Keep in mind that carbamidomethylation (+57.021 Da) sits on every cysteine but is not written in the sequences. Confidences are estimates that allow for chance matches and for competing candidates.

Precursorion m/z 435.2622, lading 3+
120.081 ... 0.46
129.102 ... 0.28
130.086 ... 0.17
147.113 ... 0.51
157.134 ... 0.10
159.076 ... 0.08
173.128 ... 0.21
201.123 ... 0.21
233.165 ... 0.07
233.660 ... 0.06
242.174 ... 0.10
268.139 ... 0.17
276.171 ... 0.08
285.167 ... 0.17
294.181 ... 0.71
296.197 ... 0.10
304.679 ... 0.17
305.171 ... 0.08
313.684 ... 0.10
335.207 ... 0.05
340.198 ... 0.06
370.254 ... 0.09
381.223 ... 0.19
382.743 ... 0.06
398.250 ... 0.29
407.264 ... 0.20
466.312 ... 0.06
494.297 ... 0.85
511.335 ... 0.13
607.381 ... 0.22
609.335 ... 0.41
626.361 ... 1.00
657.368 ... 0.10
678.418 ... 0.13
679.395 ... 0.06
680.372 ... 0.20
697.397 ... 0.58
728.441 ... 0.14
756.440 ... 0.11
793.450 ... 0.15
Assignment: QRLLDALSLFK
Chance of being right: 0.99
Mods: none
Calculated monoisotopic mass: 1302.7660 Da
Cleavages seen: 9 of 10
Protein's organism: Trichoplusia ni
Precursor neutral mass: 1302.765 Da
Residues whose order the peaks leave open: Q1-R2
Marked peaks: 147.113 (y1), 294.181 (y2), 407.264 (y3), 494.297 (y4), 607.381 (y5), 678.418 (y6), 793.450 (y7), 285.167 (b2), 398.250 (b3), 511.335 (b4), 626.361 (b5), 313.684 (b5^2+), 697.397 (b6), 129.102 (y1-H2O), 130.086 (y1-NH3), 276.171 (y2-H2O), 268.139 (b2-NH3), 381.223 (b3-NH3), 609.335 (b5-NH3), 304.679 (b5-H2O^2+), 305.171 (b5-NH3^2+), 680.372 (b6-NH3), 340.198 (b6-H2O^2+), 370.254 (a3), 173.128 (internal LS-CO), 201.123 (internal LS), 120.081 (imm(F))

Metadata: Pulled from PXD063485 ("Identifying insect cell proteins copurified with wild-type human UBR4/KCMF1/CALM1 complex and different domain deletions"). The sample derives from Trichoplusia ni. The sample: strain: High Five cells; material: purified recombinant human UBR4/KCMF1/CALM1 complex with copurified insect proteins; extract: HisTrap affinity and size-exclusion purification. The protease here was trypsin. Note that the data were acquired on Orbitrap Exploris 480 with HCD fragmentation.